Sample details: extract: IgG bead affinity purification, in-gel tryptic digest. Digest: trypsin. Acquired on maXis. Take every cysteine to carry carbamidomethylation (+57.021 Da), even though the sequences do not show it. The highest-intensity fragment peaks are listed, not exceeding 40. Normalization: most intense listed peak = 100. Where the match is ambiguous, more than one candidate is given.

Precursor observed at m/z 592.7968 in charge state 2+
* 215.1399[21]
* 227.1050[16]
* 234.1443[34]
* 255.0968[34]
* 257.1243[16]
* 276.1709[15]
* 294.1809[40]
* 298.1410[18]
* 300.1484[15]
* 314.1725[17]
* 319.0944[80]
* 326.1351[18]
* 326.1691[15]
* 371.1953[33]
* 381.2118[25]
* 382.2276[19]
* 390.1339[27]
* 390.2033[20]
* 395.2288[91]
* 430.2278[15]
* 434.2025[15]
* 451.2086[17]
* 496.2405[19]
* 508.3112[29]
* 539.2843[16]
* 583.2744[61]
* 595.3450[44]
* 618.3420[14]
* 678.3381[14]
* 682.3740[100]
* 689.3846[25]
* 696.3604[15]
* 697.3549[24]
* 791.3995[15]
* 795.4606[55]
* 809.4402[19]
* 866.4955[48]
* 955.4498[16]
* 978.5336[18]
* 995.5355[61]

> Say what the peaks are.
int(LT) = 215.1399 | b2-CH4SO+ = 255.0968 | y2-H2O+ = 276.1709 | y2+ = 294.1809 | int(EAL) = 314.1725 | b2+ = 319.0944 | b3-CH4SO+ = 326.1351 | b3+ = 390.1339 | y3+ = 395.2288 | y4+ = 508.3112 | y5+ = 595.3450 | y6+ = 682.3740 | y7+ = 795.4606 | y8+ = 866.4955 | y9+ = 995.5355

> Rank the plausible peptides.
(ac)-M(ox)EALSSLTFK (0.99)